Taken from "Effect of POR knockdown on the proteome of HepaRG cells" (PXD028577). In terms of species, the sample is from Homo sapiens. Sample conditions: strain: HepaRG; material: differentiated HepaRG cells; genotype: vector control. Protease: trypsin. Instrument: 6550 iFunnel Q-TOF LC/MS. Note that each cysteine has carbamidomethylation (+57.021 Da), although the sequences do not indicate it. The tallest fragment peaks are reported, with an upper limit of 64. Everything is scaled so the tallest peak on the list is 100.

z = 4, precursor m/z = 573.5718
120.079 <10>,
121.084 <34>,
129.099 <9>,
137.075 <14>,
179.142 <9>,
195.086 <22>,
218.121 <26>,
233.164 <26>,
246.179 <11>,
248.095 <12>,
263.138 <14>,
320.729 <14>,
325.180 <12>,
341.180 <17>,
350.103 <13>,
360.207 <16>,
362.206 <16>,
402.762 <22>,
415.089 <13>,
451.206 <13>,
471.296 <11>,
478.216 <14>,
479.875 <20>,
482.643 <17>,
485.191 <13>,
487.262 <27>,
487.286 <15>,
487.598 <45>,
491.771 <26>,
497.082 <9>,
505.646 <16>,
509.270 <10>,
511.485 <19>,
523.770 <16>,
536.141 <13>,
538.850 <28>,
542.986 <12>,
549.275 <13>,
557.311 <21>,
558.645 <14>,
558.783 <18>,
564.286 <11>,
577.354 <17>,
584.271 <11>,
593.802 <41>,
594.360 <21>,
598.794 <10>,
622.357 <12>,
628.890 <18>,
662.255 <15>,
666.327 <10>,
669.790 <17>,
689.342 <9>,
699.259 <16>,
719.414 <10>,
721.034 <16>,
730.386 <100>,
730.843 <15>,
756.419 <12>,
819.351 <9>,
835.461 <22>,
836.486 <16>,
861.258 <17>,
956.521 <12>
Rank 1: LFTFLPLPEIDHIMQLHVK
Chance of being right: 90%
Modified residues: none
Elemental formula: C110H171N25O26S
Theoretical neutral mass: 2290.2548 Da
Precursor mass error: +1.4 ppm
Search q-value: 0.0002
Protein: Tyrosine--tRNA ligase, mitochondrial (YARS2, Q9Y2Z4)
Matched peaks:
m/z 730.386: y12++
m/z 487.598: y12+++ M+1
m/z 487.262: y12+++
m/z 233.164: a2
m/z 835.461: y14++
m/z 557.311: y14+++
m/z 594.360: a5
m/z 362.206: b3
m/z 956.521: y16-H2O++
m/z 622.357: b5
m/z 246.179: y2
m/z 471.296: FLPL internal
m/z 120.079: Imm-F
m/z 509.270: b4
m/z 719.414: b6